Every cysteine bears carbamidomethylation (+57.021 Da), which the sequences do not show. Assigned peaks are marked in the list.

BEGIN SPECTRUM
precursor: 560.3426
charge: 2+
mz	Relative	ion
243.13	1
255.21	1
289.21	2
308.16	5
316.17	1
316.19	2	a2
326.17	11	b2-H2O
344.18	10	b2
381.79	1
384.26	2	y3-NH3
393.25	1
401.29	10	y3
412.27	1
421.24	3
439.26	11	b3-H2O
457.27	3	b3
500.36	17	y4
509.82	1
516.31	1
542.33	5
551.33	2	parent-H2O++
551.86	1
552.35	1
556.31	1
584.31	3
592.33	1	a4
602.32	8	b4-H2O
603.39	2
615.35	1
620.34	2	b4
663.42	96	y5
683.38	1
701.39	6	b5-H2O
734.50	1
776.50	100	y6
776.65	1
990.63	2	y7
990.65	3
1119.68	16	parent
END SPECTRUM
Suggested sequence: EK(hib)IYVLLR [good]
Modified residues: hydroxyisobutyrylation on K2
Monoisotopic mass: 1118.6699 Da
Mass error: +0.6 ppm
Explained intensity: 88%
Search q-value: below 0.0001
Protein: Enhancer of rudimentary homolog (Erh, P84089)
Taxon: Mus musculus
Measured neutral mass: 1118.671 Da
Stretches of unproven order: L6-R8

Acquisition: Species: Mus musculus. Sample details: material: kidney. Enzyme used for proteolysis: trypsin. What were the spectra measured on? timsTOF Pro. Multiply charged fragments may be listed at their singly charged m/z, since the data were charge-deconvoluted.